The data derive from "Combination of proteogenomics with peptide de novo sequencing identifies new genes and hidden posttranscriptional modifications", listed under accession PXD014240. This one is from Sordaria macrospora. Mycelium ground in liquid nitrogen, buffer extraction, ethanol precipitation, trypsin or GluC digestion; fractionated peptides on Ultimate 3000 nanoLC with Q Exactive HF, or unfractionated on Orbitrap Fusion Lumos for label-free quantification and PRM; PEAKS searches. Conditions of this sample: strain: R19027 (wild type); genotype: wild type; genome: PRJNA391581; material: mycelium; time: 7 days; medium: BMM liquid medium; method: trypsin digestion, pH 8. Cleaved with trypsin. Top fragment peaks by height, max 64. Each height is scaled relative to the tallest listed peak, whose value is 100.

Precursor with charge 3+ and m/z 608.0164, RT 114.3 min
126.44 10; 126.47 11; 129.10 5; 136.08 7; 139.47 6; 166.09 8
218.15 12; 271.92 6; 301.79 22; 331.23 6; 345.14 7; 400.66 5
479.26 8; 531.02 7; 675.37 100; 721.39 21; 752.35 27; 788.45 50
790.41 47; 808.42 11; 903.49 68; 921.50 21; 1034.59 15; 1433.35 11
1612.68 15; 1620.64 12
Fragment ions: y2 +AK (218.15); y3 +L (331.23); y7 (675.37); y8 +L (788.45); b4 (479.26); b6 +EI (721.39); b7 +S (808.42); b8 +L (921.50); b9 +L (1034.59); y1-H2O (129.10); b7-H2O (790.41); b8-H2O (903.49); internal-GSEA (345.14)
Peptide call: N[+0.9840]LIHEISLLLGSEALAK, probability 98%
Mods: deamidation on N1
Matched intensity: 72%
Cleavages seen: 8 of 16
Source protein: uracil phosphoribosyltransferase (SMACR_00078, A0A8S8ZHV5)
Protein positions: 35-51
Protein's organism: Sordaria macrospora
Order taken from the database: N1-H4, E5-I6, G11-A14, A16-K17